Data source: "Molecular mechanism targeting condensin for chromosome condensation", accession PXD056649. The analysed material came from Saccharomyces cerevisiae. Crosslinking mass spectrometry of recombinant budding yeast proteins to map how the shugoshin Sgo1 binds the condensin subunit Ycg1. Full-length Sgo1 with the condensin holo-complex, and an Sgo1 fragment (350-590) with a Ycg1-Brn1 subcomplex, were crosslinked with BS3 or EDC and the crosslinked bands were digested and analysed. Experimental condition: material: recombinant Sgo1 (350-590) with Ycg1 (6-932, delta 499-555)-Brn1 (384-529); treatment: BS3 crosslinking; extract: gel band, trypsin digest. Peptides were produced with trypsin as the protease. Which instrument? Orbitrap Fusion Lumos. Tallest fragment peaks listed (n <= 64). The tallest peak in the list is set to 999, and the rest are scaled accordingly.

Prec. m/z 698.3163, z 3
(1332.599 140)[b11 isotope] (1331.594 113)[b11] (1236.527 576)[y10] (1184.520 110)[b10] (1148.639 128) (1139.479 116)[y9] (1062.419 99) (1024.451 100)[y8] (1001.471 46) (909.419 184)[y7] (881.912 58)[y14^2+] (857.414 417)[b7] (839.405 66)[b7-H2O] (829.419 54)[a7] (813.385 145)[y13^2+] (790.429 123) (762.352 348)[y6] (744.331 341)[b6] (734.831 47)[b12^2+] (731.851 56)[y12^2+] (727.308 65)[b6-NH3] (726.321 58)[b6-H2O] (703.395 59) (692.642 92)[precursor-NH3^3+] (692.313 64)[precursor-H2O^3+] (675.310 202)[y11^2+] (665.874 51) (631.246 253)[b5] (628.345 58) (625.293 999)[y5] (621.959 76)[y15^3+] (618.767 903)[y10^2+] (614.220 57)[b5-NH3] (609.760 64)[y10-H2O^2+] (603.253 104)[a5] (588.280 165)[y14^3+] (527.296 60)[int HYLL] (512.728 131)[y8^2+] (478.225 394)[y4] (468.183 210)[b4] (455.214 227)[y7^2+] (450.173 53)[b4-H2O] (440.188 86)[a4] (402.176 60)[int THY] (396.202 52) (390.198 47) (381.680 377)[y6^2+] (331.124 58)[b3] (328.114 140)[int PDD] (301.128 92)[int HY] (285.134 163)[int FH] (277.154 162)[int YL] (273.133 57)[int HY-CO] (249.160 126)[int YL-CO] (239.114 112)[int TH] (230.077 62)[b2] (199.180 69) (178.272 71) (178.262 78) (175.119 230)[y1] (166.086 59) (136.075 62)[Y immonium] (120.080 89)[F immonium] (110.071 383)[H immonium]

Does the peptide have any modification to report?
Negative.

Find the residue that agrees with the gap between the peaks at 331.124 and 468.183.
Gap of 137.059 observed, consistent with residue mass 137.059 for histidine (H).

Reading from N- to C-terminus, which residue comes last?
Arginine, symbol R.

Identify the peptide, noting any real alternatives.
- NDTHYLLPDDFHFSTDR (0.99)